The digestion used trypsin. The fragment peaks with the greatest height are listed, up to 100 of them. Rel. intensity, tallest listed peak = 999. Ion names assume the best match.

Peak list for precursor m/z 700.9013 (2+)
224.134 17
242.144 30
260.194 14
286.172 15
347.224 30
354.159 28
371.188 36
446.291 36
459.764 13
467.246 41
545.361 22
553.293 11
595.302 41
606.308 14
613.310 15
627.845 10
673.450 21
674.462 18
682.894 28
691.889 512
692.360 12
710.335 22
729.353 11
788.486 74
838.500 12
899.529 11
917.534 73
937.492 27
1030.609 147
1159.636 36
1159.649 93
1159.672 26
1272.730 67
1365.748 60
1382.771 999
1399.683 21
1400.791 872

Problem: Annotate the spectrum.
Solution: b2-H2O (224.134), b2 (242.144), y2 (260.194), int. VVS (286.172), y3 (347.224), b3-NH3 (354.159), b3 (371.188), y4 (446.291), b4-NH3 (467.246), y5 (545.361), b5-H2O (595.302), b5 (613.310), b11++ (627.845), y6 (673.450), precursor-H2O++ (691.889), b6-H2O (710.335), y7 (788.486), y8-H2O (899.529), y8 (917.534), b8-H2O (937.492), y9 (1030.609), y10 (1159.649), y11 (1272.730), precursor (1400.791)

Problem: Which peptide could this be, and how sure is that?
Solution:
- QLELEDKVVSIK: confident

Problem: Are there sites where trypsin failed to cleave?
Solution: Total missed: 1 (after K7).